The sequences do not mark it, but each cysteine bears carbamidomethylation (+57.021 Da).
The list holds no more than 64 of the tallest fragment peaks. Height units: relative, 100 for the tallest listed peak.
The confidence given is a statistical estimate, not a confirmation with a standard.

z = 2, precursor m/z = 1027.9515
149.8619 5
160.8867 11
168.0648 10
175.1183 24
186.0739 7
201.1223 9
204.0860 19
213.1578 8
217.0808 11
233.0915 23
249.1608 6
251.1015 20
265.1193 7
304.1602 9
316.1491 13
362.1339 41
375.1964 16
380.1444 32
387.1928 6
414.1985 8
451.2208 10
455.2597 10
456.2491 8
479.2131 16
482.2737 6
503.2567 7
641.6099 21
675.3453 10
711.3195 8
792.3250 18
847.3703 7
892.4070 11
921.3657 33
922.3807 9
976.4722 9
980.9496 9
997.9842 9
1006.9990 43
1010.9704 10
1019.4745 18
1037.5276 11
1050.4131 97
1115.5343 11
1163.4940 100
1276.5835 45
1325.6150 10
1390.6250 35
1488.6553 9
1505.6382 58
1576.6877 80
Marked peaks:
* 175.1183 = y_1 +R
* 304.1602 = y_2 +E
* 375.1964 = y_3 +A
* 503.2567 = y_4 +Q
* 792.3250 = y_6 +CE
* 921.3657 = y_7 +E
* 1050.4131 = y_8 +E
* 1163.4940 = y_9 +I
* 1276.5835 = y_10 +L
* 1390.6250 = y_11 +N
* 1505.6382 = y_12 +N[Deamidated]
* 1576.6877 = y_13 +A
* 251.1015 = b_2 +YS
* 380.1444 = b_3 +E
* 479.2131 = b_4 +V
* 892.4070 = b_8
* 233.0915 = b_2-H2O
* 362.1339 = b_3-H2O
* 451.2208 = a_4
* 217.0808 = internal SE
* 316.1491 = internal SEV
* 414.1985 = internal AN[Deamidated]NL
Candidate: YSEVAN[Deamidated]NLIEECEQAER 95%
Elemental formula: C84H131N23O35S; Precursor mass error: -0.7 ppm; Matched intensity: 70%; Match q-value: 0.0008; Measured neutral mass: 2053.888 Da

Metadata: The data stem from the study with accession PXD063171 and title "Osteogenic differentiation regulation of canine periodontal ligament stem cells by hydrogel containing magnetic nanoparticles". In terms of species, the sample is from Canis lupus lupus. Sample details: material: periodontal ligament stem cells. Proteins were digested with trypsin. The mass spectrometer was Q Exactive.